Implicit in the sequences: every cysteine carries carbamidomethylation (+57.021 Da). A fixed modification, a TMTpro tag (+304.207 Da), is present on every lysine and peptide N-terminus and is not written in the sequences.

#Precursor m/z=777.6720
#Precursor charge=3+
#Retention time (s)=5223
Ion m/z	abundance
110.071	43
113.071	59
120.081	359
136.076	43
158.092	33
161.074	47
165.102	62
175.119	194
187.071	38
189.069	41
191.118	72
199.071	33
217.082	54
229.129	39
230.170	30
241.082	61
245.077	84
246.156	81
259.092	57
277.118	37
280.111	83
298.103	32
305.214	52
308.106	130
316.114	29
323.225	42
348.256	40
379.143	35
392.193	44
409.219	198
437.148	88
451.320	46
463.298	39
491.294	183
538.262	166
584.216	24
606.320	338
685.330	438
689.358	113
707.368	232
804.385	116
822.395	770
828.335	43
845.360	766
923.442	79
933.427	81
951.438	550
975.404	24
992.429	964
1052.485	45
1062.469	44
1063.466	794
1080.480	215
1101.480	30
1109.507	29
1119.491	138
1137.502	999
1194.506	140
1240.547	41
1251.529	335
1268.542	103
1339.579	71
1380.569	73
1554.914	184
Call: WDTDEEGMAFCFEYAR [0.99]
PTMs: only the fixed ones; Calculated monoisotopic mass: 2329.9945 Da; Share of listed intensity explained: 94%; Backbone bonds with an ion: 15 of 15; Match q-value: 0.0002; Order not fixed by the main ion series: none
Assigned peaks: 120.081 F immonium | 136.076 Y immonium | 158.092 y1-17 | 161.074 int(GM-28) | 175.119 y1 | 187.071 int(EG) | 189.069 int(GM) | 199.071 int(DT-18) | 217.082 int(DT) | 229.129 y2-17 | 241.082 int(EE-18) | 245.077 int(DE) | 246.156 y2 | 259.092 int(EE) | 277.118 int(FE) | 280.111 int(FC-28) | 298.103 int(EEG-18) | 305.214 cleaved tag | 308.106 int(FC) | 316.114 int(EEG) | 379.143 int(AFC) | 392.193 y3-17 | 409.219 y3 | 437.148 int(CFE) | 463.298 a1 | 491.294 b1 | 538.262 y4 | 584.216 int(FCFE) | 606.320 b2 | 685.330 y5 | 689.358 b3-18 | 707.368 b3 | 804.385 b4-18 | 822.395 b4 | 828.335 y6-17 | 845.360 y6 | 923.442 a5 | 933.427 b5-18 | 951.438 b5 | 975.404 y7-17 | 992.429 y7 | 1052.485 a6 | 1062.469 b6-18 | 1063.466 y8 | 1080.480 b6 | 1109.507 a7 | 1119.491 b7-18 | 1137.502 b7 | 1194.506 y9 | 1240.547 a8 | 1251.529 y10 | 1268.542 b8 | 1339.579 b9 | 1380.569 y11

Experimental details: Organism: Rattus norvegicus. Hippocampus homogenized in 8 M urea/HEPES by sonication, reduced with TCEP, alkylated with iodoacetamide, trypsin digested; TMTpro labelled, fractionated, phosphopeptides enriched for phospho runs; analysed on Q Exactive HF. Sample details: material: hippocampus; time: aged (70 weeks old at start); tmt mix: ethanol gavage and water gavage rats; fraction: 16. Peptides were produced with trypsin as the protease. The spectra were recorded on Q Exactive HF.